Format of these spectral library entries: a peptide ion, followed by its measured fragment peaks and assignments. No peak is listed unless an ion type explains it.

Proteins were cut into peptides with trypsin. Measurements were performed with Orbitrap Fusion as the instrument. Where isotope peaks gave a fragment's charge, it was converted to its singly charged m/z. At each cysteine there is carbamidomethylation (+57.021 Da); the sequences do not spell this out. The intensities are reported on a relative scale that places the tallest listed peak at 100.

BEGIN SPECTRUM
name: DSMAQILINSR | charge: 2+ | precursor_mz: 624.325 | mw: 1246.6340
m/z (Th)      Abundance [%] label
-----------------------------------------
101.07        10.4          immonium Q
104.05        100.0         immonium M
175.07        11.8          a2
175.12        14.1          y1
200.10        17.8          AQ internal
203.07        18.4          b2
262.15        10.8          y2
316.10        51.4          b3-H2O
334.11        34.8          b3
358.18        9.5           y3-H2O
376.19        35.3          y3
405.14        17.4          b4
489.28        53.4          y4
602.36        98.3          y5
715.45        85.5          y6
826.48        9.5           y7-NH3
843.51        71.6          y7
914.54        58.9          y8
END SPECTRUM
Certainty: 0.99

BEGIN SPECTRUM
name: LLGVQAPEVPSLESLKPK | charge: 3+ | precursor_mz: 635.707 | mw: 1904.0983
m/z (Th)      Abundance [%] label
-----------------------------------------
101.07        13.8          immonium Q
102.06        5.8           immonium E
129.10        52.5          y1-H2O
130.09        15.1          y1-NH3
147.11        16.3          y1
157.10        29.7          GV internal
167.08        5.9           PS-H2O internal
185.09        11.4          PS internal
199.18        100.0         a2
200.10        11.9          QA internal
226.15        6.1           y2-H2O
227.10        36.5          PE internal
227.18        30.0          b2
244.17        26.9          y2
284.20        16.9          b3
285.16        26.8          GVQ internal
298.14        6.7           APE internal
326.17        26.7          PEV internal
356.19        9.7           GVQA internal
427.22        9.7           PSLE internal
499.80        13.9          y9(2+)
572.38        8.7           y5
582.37        8.9           b6
701.42        9.4           y6
901.53        10.9          y8
998.59        70.8          y9
1323.73       11.4          y12
END SPECTRUM
Certainty: 0.99